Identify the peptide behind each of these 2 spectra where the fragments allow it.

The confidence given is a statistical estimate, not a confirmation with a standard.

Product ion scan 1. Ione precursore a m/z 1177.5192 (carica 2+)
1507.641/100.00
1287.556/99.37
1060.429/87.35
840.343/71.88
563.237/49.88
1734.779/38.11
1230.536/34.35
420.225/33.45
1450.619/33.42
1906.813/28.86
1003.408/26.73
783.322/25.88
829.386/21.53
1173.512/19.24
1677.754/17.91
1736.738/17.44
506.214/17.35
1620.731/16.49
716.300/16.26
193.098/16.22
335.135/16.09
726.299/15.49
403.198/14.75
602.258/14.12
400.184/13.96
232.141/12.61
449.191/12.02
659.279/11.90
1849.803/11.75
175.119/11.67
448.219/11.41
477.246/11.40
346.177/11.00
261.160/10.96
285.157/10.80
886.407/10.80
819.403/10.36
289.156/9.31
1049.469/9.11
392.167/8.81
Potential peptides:
* GYGGLGDGGLGYGGLGYGGYGGGC[Carbamidomethyl]GR	medium, 75%
* something else	very low, 25%
Neutral mass: 2353.024 Da
Peak labels: 175.12 -> y1; 193.10 -> a2; 232.14 -> y2; 285.16 -> int(GGLG); 335.14 -> b4; 420.23 -> a5; 448.22 -> b5; 449.19 -> y4; 506.21 -> y5; 563.24 -> y6; 602.26 -> b7-H2O; 659.28 -> b8-H2O; 716.30 -> b9-H2O; 726.30 -> y7; 783.32 -> y8; 829.39 -> b10-H2O; 840.34 -> y9; 886.41 -> b11-H2O; 1003.41 -> y10; 1049.47 -> b12-H2O; 1060.43 -> y11; 1173.51 -> y12; 1230.54 -> y13; 1287.56 -> y14; 1450.62 -> y15; 1507.64 -> y16; 1620.73 -> y17; 1677.75 -> y18; 1734.78 -> y19; 1849.80 -> y20; 1906.81 -> y21

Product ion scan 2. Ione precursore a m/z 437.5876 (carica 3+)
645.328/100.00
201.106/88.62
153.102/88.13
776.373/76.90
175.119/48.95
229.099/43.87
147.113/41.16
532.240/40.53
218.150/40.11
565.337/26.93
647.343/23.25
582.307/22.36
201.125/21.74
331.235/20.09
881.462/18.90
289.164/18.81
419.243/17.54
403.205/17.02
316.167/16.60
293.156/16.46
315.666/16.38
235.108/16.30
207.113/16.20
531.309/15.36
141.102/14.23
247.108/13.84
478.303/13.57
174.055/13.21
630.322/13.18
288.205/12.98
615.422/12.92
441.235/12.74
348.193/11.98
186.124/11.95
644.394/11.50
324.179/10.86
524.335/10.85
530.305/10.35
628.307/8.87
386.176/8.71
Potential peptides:
* K[Carbamidomethyl]FKADVSFLAK	medium, 80%
* [Carbamidomethyl]-KFKADVSFLAK	very low, 10%
Neutral mass: 1309.741 Da
Peak labels for the first candidate: 147.11 -> y1; 201.13 -> y2-NH3; 218.15 -> y2; 315.67 -> b5-NH3^2+; 316.17 -> b2-NH3; 324.18 -> b5^2+; 331.24 -> y3; 348.19 -> int(SFL); 478.30 -> y4; 565.34 -> y5; 630.32 -> b5-NH3

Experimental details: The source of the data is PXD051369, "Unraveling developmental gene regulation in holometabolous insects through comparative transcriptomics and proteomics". The sample under study is from Bombyx mori. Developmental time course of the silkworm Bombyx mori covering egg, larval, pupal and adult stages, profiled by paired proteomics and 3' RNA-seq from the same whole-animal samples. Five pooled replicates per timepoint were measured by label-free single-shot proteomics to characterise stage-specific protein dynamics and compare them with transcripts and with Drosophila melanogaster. Conditions of this sample: material: whole animal; time: egg, freshly laid (white); stage: egg. Digest: trypsin. Instrument and fragmentation method: Orbitrap Exploris 480, HCD.